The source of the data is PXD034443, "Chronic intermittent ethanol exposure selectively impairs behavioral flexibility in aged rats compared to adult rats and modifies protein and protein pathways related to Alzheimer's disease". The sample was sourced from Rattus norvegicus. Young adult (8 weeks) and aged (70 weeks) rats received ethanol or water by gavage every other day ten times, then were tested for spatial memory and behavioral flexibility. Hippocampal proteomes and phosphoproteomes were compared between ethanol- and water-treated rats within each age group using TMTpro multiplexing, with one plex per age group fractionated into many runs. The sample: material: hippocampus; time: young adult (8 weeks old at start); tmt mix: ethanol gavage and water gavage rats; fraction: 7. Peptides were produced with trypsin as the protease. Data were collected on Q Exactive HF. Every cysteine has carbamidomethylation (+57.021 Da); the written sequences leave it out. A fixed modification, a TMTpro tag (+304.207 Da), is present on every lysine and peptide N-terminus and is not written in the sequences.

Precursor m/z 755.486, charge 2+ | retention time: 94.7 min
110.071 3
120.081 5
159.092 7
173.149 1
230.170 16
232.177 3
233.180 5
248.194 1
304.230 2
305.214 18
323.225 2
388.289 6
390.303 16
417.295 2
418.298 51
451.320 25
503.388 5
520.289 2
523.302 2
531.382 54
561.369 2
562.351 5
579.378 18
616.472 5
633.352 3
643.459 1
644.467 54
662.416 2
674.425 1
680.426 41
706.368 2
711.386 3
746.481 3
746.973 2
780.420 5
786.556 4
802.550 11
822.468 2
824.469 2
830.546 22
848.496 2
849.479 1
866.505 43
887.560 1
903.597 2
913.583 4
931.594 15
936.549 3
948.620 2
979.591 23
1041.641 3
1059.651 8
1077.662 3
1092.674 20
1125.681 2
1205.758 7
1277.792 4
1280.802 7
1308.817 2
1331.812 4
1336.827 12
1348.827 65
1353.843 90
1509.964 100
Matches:
1. LLLWTQK (confidence 99%)
PTMs: only the fixed ones; Elemental formula: C60[13C]14H122N12[15N]4O16; Theoretical neutral mass: 1508.9576 Da; Matched intensity: 67%; Backbone bonds with an ion: 6 of 6; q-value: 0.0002; Organism: Rattus norvegicus; Measured neutral mass: 1508.957 Da
What each peak is: 159.09 (imm W), 305.21 (cleaved tag), 390.30 (a1), 418.30 (b1), 451.32 (y1), 503.39 (a2), 531.38 (b2), 561.37 (y2-H2O), 562.35 (y2-NH3), 579.38 (y2), 616.47 (a3), 644.47 (b3), 662.42 (y3-H2O), 680.43 (y3), 746.48 (parent-H2O²⁺), 746.97 (parent-NH3²⁺), 802.55 (a4), 830.55 (b4), 848.50 (y4-H2O), 849.48 (y4-NH3), 866.51 (y4), 903.60 (a5), 913.58 (b5-H2O), 931.59 (b5), 979.59 (y5), 1041.64 (b6-H2O), 1059.65 (b6), 1092.67 (y6), 1509.96 (parent)